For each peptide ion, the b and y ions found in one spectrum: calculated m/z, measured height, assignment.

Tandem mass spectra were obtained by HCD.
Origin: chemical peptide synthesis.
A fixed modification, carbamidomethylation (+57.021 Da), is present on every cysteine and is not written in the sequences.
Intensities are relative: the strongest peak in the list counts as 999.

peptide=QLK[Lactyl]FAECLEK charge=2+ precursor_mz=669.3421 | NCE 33
147.113 999 y1
242.150 599 b2
276.155 562 y2
389.239 450 y3
442.266 592 b3

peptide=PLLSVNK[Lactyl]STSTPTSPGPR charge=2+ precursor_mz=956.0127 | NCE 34
175.119 269 y1
211.144 869 b2
272.172 56 y2
324.228 320 b3
411.260 276 b4
426.246 323 y4
513.278 83 y5
624.372 113 b6
711.378 647 y7
812.426 183 y8
824.488 93 b7
899.458 254 y9
1000.506 346 y10
1087.538 999 y11
1287.654 383 y12
1401.697 812 y13
1500.765 213 y14
1587.797 411 y15
1700.881 94 y16

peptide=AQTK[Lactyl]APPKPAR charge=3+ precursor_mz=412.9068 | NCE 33
172.108 112 y3^2
175.119 278 y1
200.103 180 b2
246.156 45 y2
284.682 79 y5^2
333.208 775 y6^2
343.209 583 y3
368.727 81 y7^2
468.785 38 y8^2
471.304 106 y4
519.309 68 y9^2
568.357 532 y5
665.409 999 y6
736.446 466 y7

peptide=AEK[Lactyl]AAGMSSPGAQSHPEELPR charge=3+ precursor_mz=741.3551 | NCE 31
175.119 329 y1
201.087 188 b2
272.172 449 y2
322.174 9 y5^2
370.701 1 y6^2
385.256 170 y3
401.203 854 b3
439.230 58 y7^2
472.240 251 b4
482.746 1 y8^2
514.298 100 y4
543.277 107 b5
546.775 22 y9^2
582.294 102 y10^2
610.805 36 y11^2
643.341 12 y5
659.331 999 y12^2
702.847 240 y13^2
731.339 29 b7
740.394 669 y6
746.363 367 y14^2
811.883 130 y15^2
818.371 8 b8
840.394 401 y16^2
875.912 394 y17^2
905.403 6 b9
911.431 250 y18^2
964.485 169 y8
1092.543 73 y9
1163.580 31 y10
1220.602 50 y11
1258.573 2 b13
1317.655 275 y12
1404.687 31 y13
1491.719 24 y14
1679.781 2 y16
1750.818 5 y17

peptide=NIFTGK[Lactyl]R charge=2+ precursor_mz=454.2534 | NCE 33
175.119 129 y1
228.134 109 b2
375.203 18 b3
375.235 10 y2
432.257 113 y3
533.304 309 y4
680.373 999 y5
793.457 12 y6

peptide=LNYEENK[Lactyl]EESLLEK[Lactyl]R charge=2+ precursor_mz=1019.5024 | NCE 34
175.119 403 y1
228.134 677 b2
375.235 565 y2
391.198 202 b3
504.278 375 y3
520.240 68 b4
617.362 345 y4
730.446 171 y5
763.326 48 b6
817.478 552 y6
946.520 553 y7
963.442 62 b7
1075.563 999 y8
1092.484 52 b8
1275.679 447 y9
1389.722 504 y10
1518.765 517 y11
1647.807 281 y12

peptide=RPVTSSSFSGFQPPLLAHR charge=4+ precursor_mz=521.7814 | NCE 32
156.593 2 y2^2
175.119 171 y1
227.642 12 b4^2
236.150 6 y6^3
254.161 71 b2
268.501 4 y7^3
271.158 26 b5^2
305.195 3 y5^2
312.178 68 y2
314.674 15 b6^2
353.230 83 b3
353.722 133 y6^2
358.190 54 b7^2
360.210 30 y9^3
383.215 138 y3
402.248 547 y7^2
454.277 81 b4
466.277 12 y8^2
475.241 51 b9^2
496.299 155 y4
539.811 2 y9^2
541.309 77 b5
568.322 47 y10^2
609.383 97 y5
611.838 44 y11^2
628.341 142 b6
685.372 69 y12^2
689.841 12 b13^2
706.436 255 y6
715.373 382 b7
728.888 24 y13^2
772.404 5 y14^2
803.489 999 y7
862.442 126 b8
931.547 32 y8
949.474 2 b9
1006.495 19 b10

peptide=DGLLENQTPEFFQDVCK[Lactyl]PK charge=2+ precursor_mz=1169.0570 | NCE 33
147.113 112 y1
173.056 68 b2
244.166 530 y2
286.140 999 b3
399.224 179 b4
444.282 282 y3
528.266 90 b5
642.309 66 b6
770.368 46 b7
871.416 53 b8

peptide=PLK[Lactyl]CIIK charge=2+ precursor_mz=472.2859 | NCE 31
147.113 999 y1
211.144 384 b2
260.197 271 y2
373.281 42 y3
411.260 469 b3
846.512 5 y6

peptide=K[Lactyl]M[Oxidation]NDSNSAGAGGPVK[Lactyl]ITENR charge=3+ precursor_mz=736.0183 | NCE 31
175.119 726 y1
289.162 168 y2
332.634 73 b5^2
348.159 325 b2
389.655 71 b6^2
416.730 20 y6^2
418.204 459 y3
433.171 906 b7^2
462.202 27 b3
466.264 292 y7^2
468.690 127 b8^2
497.201 381 b9^2
514.790 776 y8^2
519.252 878 y4
543.301 212 y9^2
571.812 335 y10^2
577.229 450 b4
632.336 886 y5
638.267 214 b13^2
671.360 410 y13^2
714.876 103 y14^2
778.304 140 b6
832.452 833 y6
865.336 74 b7
931.521 121 y7
959.447 89 b18^2
1003.466 89 y19^2
1028.573 999 y8
1085.595 279 y9
1121.453 36 b11
1142.616 423 y10
1213.654 23 y11
1270.675 59 y12
1374.595 28 b14